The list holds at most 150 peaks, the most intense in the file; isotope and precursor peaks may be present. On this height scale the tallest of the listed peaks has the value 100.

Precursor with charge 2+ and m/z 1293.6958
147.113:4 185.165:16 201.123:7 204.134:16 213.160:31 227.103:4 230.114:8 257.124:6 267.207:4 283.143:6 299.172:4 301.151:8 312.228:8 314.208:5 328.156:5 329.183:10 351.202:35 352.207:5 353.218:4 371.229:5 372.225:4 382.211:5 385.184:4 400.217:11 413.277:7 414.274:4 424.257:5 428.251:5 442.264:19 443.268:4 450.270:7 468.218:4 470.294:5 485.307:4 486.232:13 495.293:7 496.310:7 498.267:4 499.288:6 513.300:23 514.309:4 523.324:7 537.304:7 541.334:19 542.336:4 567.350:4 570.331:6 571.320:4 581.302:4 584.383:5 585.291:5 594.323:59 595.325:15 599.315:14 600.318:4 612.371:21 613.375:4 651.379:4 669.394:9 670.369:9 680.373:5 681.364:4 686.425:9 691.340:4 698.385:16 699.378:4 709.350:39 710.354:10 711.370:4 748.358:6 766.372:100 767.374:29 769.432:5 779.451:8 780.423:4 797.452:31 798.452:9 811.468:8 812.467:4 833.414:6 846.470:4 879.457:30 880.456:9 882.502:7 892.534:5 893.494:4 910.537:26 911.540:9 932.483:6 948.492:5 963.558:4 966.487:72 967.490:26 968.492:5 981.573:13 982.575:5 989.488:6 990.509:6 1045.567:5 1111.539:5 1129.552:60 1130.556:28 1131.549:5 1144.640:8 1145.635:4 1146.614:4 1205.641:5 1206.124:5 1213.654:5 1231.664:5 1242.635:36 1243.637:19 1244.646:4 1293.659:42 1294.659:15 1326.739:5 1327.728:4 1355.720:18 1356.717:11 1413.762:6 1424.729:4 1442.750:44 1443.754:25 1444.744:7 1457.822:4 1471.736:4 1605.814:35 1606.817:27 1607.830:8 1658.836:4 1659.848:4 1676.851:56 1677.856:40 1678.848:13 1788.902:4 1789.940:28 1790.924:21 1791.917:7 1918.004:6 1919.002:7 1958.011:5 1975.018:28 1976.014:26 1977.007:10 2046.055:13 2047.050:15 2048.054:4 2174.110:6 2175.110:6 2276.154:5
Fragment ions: {"147.113": "y(1)", "185.165": "a(2)", "201.123": "VT internal", "204.134": "y(2)", "213.160": "b(2)", "230.114": "TGA internal", "257.124": "AGQ internal", "299.172": "GQI internal", "301.151": "TGAA internal", "312.228": "b(3)", "314.208": "LVT internal", "329.183": "VTGA internal", "351.202": "y(3)", "352.207": "y(3)+i", "371.229": "LVTG internal", "413.277": "b(4)", "450.270": "y(4)", "470.294": "b(5)", "523.324": "b(6)-H2O", "537.304": "y(5)", "541.334": "b(6)", "542.336": "b(6)+i", "594.323": "y(6)", "595.325": "y(6)+i", "612.371": "b(7)", "613.375": "b(7)+i", "651.379": "b(8)-H2O", "669.394": "b(8)", "691.340": "y(7)-H2O", "709.350": "y(7)", "710.354": "y(7)+i", "748.358": "y(8)-H2O", "766.372": "y(8)", "767.374": "y(8)+i", "780.423": "b(9)-NH3", "797.452": "b(9)", "798.452": "b(9)+i", "879.457": "y(9)", "880.456": "y(9)+i", "910.537": "b(10)", "911.540": "b(10)+i", "963.558": "b(11)-H2O", "966.487": "y(10)", "967.490": "y(10)+i", "968.492": "y(10)+2i", "981.573": "b(11)", "982.575": "b(11)+i", "1111.539": "y(11)-H2O", "1129.552": "y(11)", "1130.556": "y(11)+i", "1131.549": "y(11)+2i", "1144.640": "b(12)", "1145.635": "b(12)+i", "1213.654": "b(13)-H2O", "1231.664": "b(13)", "1242.635": "y(12)", "1243.637": "y(12)+i", "1244.646": "y(12)+2i", "1326.739": "b(14)-H2O", "1355.720": "y(13)", "1356.717": "y(13)+i", "1424.729": "y(14)-H2O", "1442.750": "y(14)", "1443.754": "y(14)+i", "1605.814": "y(15)", "1606.817": "y(15)+i", "1607.830": "y(15)+2i", "1658.836": "y(16)-H2O", "1659.848": "y(16)-H2O+i", "1676.851": "y(16)", "1677.856": "y(16)+i", "1678.848": "y(16)+2i", "1789.940": "y(17)", "1918.004": "y(18)", "1919.002": "y(18)+i", "1975.018": "y(19)", "1976.014": "y(19)+i", "1977.007": "y(19)+2i", "2046.055": "y(20)", "2047.050": "y(20)+i", "2048.054": "y(20)+2i", "2174.110": "y(22)", "2175.110": "y(22)+i"}
Candidates, best first:
1. VLVTGAAGQIAYSLLYSIGN[+0.9840]GSVFGK - 0.99
Chemical formula: C119H188N28O36
Calculated mass: 2585.3741 Da
Precursor error: +1.1 ppm
Explained intensity: 75%
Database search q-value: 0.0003
Protein match: Malate dehydrogenase, cytoplasmic (Mdh1, O88989)
Protein positions: 7-32
Measured neutral mass: 2585.377 Da
Residues whose order the peaks leave open: V1-L2

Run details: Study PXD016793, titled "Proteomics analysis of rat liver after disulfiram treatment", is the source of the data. Taxon: Rattus norvegicus. Sample conditions: strain: Sprague-Dawley; material: liver; treatment: disulfiram; dose: 100 mg/kg body weight; medium: standard diet; time: 12 weeks. Cleaved with trypsin. The instrument in this experiment was Q Exactive; ions were fragmented by HCD.